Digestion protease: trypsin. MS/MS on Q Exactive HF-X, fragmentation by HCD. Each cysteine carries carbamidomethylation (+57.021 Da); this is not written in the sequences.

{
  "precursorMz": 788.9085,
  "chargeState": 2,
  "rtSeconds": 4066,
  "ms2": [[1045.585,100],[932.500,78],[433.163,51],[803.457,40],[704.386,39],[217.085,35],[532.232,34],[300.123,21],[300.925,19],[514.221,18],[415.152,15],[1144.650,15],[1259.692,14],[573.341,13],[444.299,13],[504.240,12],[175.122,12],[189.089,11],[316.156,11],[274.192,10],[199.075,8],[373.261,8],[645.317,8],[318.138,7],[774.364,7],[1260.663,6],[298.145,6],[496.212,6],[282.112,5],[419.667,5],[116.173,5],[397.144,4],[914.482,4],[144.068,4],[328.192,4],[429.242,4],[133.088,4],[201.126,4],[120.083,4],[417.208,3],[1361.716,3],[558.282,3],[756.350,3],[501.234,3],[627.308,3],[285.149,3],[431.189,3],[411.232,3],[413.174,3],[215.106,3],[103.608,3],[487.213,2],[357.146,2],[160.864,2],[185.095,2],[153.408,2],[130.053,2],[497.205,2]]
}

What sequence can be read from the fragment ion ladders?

Neutral mass 1575.802 Da (precursor m/z 788.9085, 2+).

The y-ion series, read from the C-terminus, with a start of 19.018 (water plus a proton):
y1 175.122: +156.104 = R
y2 274.192: +99.070 = V
y3 373.261: +99.069 = V
y4 444.299: +71.038 = A
y5 573.341: +129.042 = E
y6 704.386: +131.045 = M
y7 803.457: +99.071 = V
y8 932.500: +129.043 = E
y9 1045.585: +113.085 = L/I
y10 1144.650: +99.065 = V
y11 1259.692: +115.042 = D
Gap between the last y ion and the whole peptide (MH+): 317.12 = possibly M + W (order not shown)

The b series goes from the N-terminus, and its starting value is a proton (1.007):
b2 217.085: +216.078 = possibly D + T, or E + S (order not shown)
b3 318.138: +101.053 = T
b4 433.163: +115.025 = D
b5 532.232: +99.069 = V
b6 645.317: +113.085 = L/I
b7 774.364: +129.047 = E

The steps fix {216.078}TDVLEVMEAVVR, where a mass stands for residues that they leave open. Leu and Ile weigh the same, so both are written L.

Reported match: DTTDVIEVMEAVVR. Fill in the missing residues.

DT weighs 216.075, for the gap of 216.078.
Total: 1575.781 Da calculated, 1575.802 Da from the precursor.

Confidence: 0.99
Peak identities:
y9+ 1045.585
y8+ 932.500
b4+ 433.163
y7+ 803.457
y6+ 704.386
b2+ 217.085
b5+ 532.232
b3-H2O+ 300.123
b5-H2O+ 514.221
b4-H2O+ 415.152
y10+ 1144.650
y11+ 1259.692
y5+ 573.341
y4+ 444.299
a5+ 504.240
y1+ 175.122
a2+ 189.089
int. TDV 316.156
y2+ 274.192
b2-H2O+ 199.075
y3+ 373.261
b6+ 645.317
b3+ 318.138
b7+ 774.364
int. TDV-H2O 298.145
y8-H2O+ 914.482
int. DVI 328.192
int. TDVI 429.242
b7-H2O+ 756.350
b6-H2O+ 627.308
int. DV 215.106